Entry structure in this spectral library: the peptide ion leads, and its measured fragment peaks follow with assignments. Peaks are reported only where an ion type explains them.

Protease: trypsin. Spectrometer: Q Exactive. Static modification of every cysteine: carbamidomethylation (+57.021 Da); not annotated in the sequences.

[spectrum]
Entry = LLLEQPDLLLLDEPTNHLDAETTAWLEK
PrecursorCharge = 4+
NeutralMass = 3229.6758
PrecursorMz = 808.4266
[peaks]
(227.176; 50) "b2"
(258.145; 16) "y2-18"
(276.157; 16) "y2"
(326.174; 18) "PDL internal"
(389.242; 20) "y3"
(439.258; 17) "PDLL internal"
(552.342; 15) "PDLLL internal"
(575.320; 32) "y4"
(597.365; 24) "b5"
(665.429; 22) "PDLLLL internal"
(854.926; 16) "y15-17^2"
(863.430; 83) "y15^2"
(863.932; 100) "y15^2 iso1"
(905.503; 16) "b8-17"
(918.943; 35) "y16-18^2"
(919.447; 74) "y16-17^2"
(922.533; 81) "b8"
(927.957; 20) "y16^2"
(976.961; 15) "y17-17^2"
(977.465; 27) "y17-17^2 iso1"
(985.465; 68) "y17^2"
(1035.623; 57) "b9"
(1042.007; 50) "y18^2"
(1048.537; 20) "y9"
(1098.554; 34) "y19^2"
(1163.565; 26) "y10"
(1276.645; 21) "y11"
P(correct): 0.99

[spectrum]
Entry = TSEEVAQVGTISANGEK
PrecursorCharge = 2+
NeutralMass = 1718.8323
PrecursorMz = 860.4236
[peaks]
(161.092; 4) "a2"
(171.077; 4) "b2-18"
(189.087; 8) "b2"
(199.072; 2) "SE-18 internal"
(200.103; 5) "AQ internal"
(201.124; 4) "IS internal"
(217.083; 5) "SE internal"
(241.083; 2) "EE-18 internal"
(259.094; 11) "EE internal"
(299.171; 4) "VAQ internal"
(300.121; 15) "b3-18"
(318.131; 11) "b3"
(328.115; 2) "SEE-18 internal"
(333.179; 6) "y3"
(340.150; 2) "EEV-18 internal"
(346.127; 10) "SEE internal"
(358.163; 5) "EEV internal"
(419.178; 2) "a4"
(429.163; 10) "b4-18"
(445.197; 5) "SEEV internal"
(447.175; 29) "b4"
(447.225; 9) "y4"
(501.228; 2) "y5-17"
(518.259; 17) "y5"
(528.234; 10) "b5-18"
(546.244; 16) "b5"
(599.272; 6) "b6-18"
(605.292; 28) "y6"
(617.280; 10) "b6"
(718.373; 9) "y7"
(727.334; 6) "b7-18"
(745.340; 8) "b7"
(819.422; 12) "y8"
(844.412; 7) "b8"
(858.432; 7) "y9-18"
(876.446; 100) "y9"
(957.505; 4) "y10-18"
(975.514; 44) "y10"
(1085.561; 5) "y11-18"
(1086.552; 17) "y11-17"
(1103.571; 23) "y11"
(1157.588; 7) "y12-17"
(1174.614; 65) "y12"
(1273.683; 13) "y13"
(1402.723; 6) "y14"
P(correct): 0.99